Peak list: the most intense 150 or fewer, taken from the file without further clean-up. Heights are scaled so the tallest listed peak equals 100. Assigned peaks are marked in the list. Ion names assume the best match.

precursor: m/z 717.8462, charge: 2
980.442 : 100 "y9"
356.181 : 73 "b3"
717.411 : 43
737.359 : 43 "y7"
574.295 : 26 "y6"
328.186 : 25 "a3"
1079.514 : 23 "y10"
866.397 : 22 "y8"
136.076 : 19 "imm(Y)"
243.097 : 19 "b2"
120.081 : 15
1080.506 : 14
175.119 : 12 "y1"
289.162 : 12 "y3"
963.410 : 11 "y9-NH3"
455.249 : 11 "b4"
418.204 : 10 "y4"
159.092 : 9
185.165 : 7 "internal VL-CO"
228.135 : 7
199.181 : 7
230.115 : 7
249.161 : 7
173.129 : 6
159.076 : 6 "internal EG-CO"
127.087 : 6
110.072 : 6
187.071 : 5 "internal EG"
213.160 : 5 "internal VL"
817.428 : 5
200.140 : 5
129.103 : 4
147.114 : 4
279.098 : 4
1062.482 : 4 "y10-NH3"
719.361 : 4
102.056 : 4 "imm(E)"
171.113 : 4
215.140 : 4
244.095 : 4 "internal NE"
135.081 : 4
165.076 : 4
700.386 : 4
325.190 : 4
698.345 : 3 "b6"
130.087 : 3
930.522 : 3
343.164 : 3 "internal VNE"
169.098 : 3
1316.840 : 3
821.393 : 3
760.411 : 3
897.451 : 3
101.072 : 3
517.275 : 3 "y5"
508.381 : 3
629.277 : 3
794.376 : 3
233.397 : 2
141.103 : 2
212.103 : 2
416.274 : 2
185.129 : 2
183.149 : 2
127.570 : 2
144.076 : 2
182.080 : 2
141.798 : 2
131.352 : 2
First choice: (fo)-DVLVNEYGVEGGR 85% or none of these 15%
PTMs: formylation on the N-terminus; Precursor mass error: -0.6 ppm; Share of listed intensity explained: 66%; Cleavages seen: 10 of 12; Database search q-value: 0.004; Protein's organism: Pseudomonas aeruginosa; Order not shown by the fragments: D1-V2

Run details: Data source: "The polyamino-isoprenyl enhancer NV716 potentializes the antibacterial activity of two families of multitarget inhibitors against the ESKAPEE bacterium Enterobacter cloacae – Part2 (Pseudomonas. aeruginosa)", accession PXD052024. The biological source of the sample is Pseudomonas aeruginosa BWHPSA046. Conditions of this sample: strain: PAO1; material: total cell lysate; extract: streptavidin enrichment of desthiobiotin-clicked proteins. Cleaved with trypsin. Tandem mass spectra were obtained on Q Exactive Plus. Processing: isotope clusters collapsed and converted to charge 1; other peaks left as measured.